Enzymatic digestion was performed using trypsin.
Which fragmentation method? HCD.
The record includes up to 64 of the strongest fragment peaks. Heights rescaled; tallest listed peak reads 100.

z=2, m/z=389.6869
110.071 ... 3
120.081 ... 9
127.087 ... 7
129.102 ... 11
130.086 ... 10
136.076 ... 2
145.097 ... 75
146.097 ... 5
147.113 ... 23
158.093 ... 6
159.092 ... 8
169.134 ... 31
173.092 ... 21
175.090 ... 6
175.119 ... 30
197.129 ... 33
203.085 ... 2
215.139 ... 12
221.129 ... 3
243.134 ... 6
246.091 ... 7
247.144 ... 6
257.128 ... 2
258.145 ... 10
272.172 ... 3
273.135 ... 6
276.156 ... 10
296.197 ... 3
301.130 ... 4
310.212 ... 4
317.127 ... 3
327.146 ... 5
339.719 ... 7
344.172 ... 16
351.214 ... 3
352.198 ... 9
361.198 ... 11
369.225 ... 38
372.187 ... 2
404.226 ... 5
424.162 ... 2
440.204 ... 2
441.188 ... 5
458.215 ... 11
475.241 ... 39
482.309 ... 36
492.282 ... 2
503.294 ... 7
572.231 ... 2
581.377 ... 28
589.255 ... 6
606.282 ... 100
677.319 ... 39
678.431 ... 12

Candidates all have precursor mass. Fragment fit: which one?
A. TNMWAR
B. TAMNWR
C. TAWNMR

TAMNWR, choice B. The counts of b and y ions that match are 2 for A, 6 for B and 4 for C.

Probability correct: 99%
Matched peaks: 175.12 (y1), 361.20 (y2), 475.24 (y3), 606.28 (y4), 677.32 (y5), 173.09 (b2), 158.09 (y1-17), 344.17 (y2-17), 458.22 (y3-17), 589.26 (y4-17), 145.10 (a2), 175.09 (int(AM-28)), 203.09 (int(AM)), 246.09 (int(MN)), 273.14 (int(NW-28)), 301.13 (int(NW)), 317.13 (int(AMN)), 159.09 (immonium W)